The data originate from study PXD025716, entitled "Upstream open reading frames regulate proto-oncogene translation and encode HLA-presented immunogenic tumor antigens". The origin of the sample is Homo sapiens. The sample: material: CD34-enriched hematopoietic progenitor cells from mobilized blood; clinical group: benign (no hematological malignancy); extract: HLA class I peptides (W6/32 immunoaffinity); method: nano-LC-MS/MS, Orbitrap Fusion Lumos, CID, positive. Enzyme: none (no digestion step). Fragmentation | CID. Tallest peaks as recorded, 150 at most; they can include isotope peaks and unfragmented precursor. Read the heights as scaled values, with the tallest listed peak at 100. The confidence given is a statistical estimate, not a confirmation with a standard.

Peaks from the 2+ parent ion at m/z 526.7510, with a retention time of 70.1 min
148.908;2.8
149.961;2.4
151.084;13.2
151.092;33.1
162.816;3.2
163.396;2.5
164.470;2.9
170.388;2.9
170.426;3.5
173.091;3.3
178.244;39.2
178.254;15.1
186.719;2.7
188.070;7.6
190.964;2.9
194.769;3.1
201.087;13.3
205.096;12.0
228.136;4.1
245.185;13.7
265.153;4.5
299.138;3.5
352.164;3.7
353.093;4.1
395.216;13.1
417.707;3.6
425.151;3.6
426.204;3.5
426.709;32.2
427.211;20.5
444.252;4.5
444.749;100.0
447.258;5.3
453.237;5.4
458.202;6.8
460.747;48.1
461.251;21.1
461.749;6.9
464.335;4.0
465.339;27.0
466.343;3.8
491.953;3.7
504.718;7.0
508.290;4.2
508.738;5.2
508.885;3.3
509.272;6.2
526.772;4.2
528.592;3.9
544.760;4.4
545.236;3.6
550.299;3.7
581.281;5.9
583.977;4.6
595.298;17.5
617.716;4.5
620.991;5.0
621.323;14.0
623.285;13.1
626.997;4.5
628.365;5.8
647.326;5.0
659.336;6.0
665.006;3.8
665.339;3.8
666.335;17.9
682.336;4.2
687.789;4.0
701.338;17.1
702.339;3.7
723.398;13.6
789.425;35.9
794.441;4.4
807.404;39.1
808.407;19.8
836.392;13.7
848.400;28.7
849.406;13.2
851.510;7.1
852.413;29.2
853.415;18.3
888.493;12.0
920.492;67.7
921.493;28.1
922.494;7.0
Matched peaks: 426.709 = y6++, 852.413 = y6, 848.400 = b7, 427.211 = y6++ isotope, 853.415 = y6 isotope, 666.335 = y5, 595.298 = y4, 701.338 = b6, 201.087 = b2, 849.406 = b7 isotope, 205.096 = y1, 458.202 = b4, 702.339 = b6 isotope, 352.164 = y2, 417.707 = y6-H2O++, 545.236 = b5, 173.091 = a2
Likeliest peptide: AEWASRFW, very high
Modified residues: none
Elemental formula: C51H65N13O12
Error: -0.1 ppm
Backbone bonds with an ion: 6 of 7
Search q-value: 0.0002
Protein match: ER membrane protein complex subunit 1 (EMC1, Q8N766)
Species: Homo sapiens
Precursor neutral mass: 1051.487 Da
Order not shown by the fragments: A1-E2